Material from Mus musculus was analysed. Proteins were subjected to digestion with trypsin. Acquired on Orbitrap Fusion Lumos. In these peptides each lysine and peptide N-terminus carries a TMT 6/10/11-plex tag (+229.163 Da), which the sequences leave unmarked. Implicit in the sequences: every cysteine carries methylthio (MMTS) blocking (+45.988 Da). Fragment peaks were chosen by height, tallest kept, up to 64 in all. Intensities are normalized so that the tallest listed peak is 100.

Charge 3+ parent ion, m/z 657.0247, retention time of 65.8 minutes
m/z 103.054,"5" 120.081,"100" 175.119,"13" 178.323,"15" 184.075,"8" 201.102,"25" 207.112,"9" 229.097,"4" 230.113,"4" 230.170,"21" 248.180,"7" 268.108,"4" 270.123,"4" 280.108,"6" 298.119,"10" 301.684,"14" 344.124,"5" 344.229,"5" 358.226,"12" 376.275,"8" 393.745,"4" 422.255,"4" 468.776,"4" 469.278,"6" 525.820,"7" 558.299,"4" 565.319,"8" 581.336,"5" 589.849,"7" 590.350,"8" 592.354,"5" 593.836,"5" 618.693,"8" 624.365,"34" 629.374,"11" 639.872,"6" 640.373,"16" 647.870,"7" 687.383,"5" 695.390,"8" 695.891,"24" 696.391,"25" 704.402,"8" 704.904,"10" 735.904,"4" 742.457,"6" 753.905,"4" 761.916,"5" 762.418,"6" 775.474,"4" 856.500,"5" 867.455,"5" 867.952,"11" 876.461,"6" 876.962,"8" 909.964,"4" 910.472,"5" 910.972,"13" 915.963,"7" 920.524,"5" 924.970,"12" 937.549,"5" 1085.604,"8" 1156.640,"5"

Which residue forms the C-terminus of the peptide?
Arginine, R.

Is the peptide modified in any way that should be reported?
Yes, the peptide has phosphorylation on S3.

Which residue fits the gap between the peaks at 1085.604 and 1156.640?
The difference is 71.036, which corresponds to alanine (A), residue mass 71.037.

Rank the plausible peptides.
RFS(ph)LAGATNLNGGLLR
Reliability: firm
Close rivals: nothing close

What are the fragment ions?
120.08 is immonium F; 175.12 is y1; 230.11 is GAT internal; 230.17 is tag ion; 301.68 is b3-98^2; 358.23 is b4-98^2; 393.75 is b5-98^2; 422.26 is b6-98^2; 565.32 is b9-98^2; 624.37 is parent-98^3; 629.37 is y6; 735.90 is b13-98^2; 742.46 is y7; 856.50 is y8; 1085.60 is y11; 1156.64 is y12